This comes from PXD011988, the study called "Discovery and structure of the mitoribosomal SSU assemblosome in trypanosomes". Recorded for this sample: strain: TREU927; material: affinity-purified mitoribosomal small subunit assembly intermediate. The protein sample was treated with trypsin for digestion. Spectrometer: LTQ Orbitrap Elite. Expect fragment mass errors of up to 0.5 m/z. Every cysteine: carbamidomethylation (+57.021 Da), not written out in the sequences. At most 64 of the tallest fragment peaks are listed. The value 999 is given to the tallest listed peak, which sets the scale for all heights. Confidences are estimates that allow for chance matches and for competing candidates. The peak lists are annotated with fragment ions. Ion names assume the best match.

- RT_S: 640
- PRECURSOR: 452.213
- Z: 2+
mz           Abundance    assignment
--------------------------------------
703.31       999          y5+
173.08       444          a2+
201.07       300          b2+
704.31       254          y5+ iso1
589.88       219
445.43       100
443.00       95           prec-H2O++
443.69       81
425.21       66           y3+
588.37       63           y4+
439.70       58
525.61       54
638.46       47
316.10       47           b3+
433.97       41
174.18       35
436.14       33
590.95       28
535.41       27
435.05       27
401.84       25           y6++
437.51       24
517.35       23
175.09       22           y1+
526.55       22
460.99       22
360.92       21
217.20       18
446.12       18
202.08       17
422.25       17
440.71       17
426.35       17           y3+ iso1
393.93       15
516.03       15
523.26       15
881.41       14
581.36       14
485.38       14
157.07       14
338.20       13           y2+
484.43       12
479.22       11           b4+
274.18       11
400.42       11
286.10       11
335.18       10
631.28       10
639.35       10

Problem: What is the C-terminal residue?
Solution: Arginine, symbol R.

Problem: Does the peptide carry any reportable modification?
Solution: No, there is none to report.

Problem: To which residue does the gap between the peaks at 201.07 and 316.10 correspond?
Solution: Subtraction gives 115.03, which matches the residue mass of aspartate (D) (115.03).

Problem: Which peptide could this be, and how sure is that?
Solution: TVDYSYR (prob. 0.99)

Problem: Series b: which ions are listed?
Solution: b2, b3 and b4.

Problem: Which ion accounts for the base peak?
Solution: That peak, m/z 703.31, is y5+: the last 5 residues (DYSYR), charge 1+.

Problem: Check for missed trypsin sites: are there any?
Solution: None.

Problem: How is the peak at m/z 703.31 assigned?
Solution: You are looking at y5+ at m/z 703.31, which corresponds to the last 5 residues (DYSYR), charge 1+.